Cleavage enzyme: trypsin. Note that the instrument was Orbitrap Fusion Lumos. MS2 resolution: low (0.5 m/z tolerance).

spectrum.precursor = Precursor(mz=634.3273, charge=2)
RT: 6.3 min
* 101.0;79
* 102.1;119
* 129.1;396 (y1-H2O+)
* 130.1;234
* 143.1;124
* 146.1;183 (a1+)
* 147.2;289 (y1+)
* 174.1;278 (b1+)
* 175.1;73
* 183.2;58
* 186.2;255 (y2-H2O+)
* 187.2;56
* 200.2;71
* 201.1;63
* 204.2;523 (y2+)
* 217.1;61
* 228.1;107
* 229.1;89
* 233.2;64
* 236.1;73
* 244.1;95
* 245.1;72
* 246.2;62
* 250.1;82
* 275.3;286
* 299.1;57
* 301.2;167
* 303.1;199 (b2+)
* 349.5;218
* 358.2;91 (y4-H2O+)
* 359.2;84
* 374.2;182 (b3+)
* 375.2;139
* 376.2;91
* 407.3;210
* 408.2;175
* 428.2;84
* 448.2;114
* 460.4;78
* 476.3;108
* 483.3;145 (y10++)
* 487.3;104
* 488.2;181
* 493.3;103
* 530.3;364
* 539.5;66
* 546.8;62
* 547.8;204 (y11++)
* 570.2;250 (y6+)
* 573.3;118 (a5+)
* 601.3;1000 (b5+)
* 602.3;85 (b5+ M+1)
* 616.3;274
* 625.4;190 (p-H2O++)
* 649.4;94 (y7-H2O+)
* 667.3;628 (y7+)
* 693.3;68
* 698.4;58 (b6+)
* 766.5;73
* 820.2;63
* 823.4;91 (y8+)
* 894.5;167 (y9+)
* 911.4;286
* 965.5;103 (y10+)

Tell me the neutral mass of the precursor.
1266.640 Da; that is (m/z − 1.00728) times 2.

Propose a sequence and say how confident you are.
[Acetyl]-MEAARPPPTAGK (99%)

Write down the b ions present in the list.
b1, b2, b3, b5 and b6.